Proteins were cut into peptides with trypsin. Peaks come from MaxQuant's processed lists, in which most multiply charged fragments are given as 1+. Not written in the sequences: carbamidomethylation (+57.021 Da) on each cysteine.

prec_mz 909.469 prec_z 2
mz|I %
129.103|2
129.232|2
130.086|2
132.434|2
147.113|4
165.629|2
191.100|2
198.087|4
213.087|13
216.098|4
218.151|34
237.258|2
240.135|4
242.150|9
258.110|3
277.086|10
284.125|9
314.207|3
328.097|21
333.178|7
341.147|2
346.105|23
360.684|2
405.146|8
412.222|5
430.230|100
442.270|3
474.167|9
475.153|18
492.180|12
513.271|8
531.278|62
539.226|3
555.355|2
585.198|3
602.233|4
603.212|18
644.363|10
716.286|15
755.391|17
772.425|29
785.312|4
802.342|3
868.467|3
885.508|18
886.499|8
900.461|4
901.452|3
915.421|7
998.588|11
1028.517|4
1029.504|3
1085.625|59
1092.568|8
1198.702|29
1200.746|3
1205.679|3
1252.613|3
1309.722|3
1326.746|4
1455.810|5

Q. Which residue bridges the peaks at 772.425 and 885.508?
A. The spacing comes out at 113.083. That corresponds to leucine or isoleucine (L/I), residue mass 113.084.

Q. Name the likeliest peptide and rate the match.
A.
* QSM[+15.9949]EQLSLIQITPDAK 0.99

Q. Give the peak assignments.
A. 147.113 y1; 218.151 y2; 333.178 y3; 430.230 y4; 531.278 y5; 644.363 y6; 772.425 y7; 885.508 y8; 998.588 y9; 1085.625 y10; 1198.702 y11; 1455.810 y13; 216.098 b2; 492.180 b4; 129.103 y1-H2O; 130.086 y1-NH3; 412.222 y4-H2O; 513.271 y5-H2O; 755.391 y7-NH3; 1309.722 y12-NH3; 198.087 b2-H2O; 346.105 b3-NH3; 474.167 b4-H2O; 475.153 b4-NH3; 602.233 b5-H2O; 603.212 b5-NH3; 716.286 b6-NH3; 802.342 b7-H2O; 915.421 b8-H2O; 1028.517 b9-H2O; 1029.504 b9-NH3; 900.461 precursor-H2O(2+); 213.087 internal-PD; 242.150 internal-QL; 258.110 internal-EQ; 277.086 internal-M[+15.9949]E; 284.125 internal-PDA; 314.207 internal-LSL; 405.146 internal-M[+15.9949]EQ; 442.270 internal-QLSL